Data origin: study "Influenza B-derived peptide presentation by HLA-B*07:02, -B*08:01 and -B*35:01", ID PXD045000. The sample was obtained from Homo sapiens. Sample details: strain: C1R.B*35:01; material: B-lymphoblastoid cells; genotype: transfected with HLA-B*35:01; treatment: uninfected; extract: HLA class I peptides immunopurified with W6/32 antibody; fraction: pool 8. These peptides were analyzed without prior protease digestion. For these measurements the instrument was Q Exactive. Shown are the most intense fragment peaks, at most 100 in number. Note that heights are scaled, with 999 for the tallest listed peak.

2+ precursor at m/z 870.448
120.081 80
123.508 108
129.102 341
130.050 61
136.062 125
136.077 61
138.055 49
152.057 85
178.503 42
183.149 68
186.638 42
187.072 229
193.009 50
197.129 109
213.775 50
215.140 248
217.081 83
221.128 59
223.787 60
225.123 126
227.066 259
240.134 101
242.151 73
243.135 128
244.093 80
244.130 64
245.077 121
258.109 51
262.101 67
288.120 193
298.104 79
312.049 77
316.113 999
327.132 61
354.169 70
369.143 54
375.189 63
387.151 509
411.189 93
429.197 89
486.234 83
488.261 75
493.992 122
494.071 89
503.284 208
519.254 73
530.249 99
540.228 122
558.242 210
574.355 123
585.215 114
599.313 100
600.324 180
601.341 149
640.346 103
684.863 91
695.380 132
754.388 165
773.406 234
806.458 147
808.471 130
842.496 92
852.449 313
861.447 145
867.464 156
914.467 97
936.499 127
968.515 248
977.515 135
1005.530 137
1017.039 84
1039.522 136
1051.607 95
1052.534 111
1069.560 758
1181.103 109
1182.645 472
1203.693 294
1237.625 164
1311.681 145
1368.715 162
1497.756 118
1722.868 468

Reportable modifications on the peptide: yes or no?
No reportable modification.

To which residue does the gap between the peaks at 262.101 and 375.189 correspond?
The gap is 113.088, which matches leucine or isoleucine (L/I), residue mass 113.084.

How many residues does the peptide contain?
15 amino acid residues.

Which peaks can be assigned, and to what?
262.101 -> y2, 375.189 -> y3, 503.284 -> y4, 640.346 -> y5, 754.388 -> y6, 867.464 -> y7, 968.515 -> y8, 1069.560 -> y9, 1182.645 -> y10, 1311.681 -> y11, 1368.715 -> y12, 684.863 -> y12++, 1497.756 -> y13, 243.135 -> b2, 429.197 -> b4, 558.242 -> b5, 1237.625 -> b11, 244.093 -> y2-H2O, 245.077 -> y2-NH3, 1052.534 -> y9-NH3, 225.123 -> b2-H2O, 354.169 -> b3-H2O, 411.189 -> b4-H2O, 540.228 -> b5-H2O, 215.140 -> a2, 530.249 -> a5, 861.447 -> precursor-H2O++, 298.104 -> internal EGE-H2O, 316.113 -> internal EGE

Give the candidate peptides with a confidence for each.
ELEGEITTLNHKLQD - 99%

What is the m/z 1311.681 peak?
m/z 1311.681 is assigned as y11, that is, the last 11 residues (EITTLNHKLQD), charge 1+.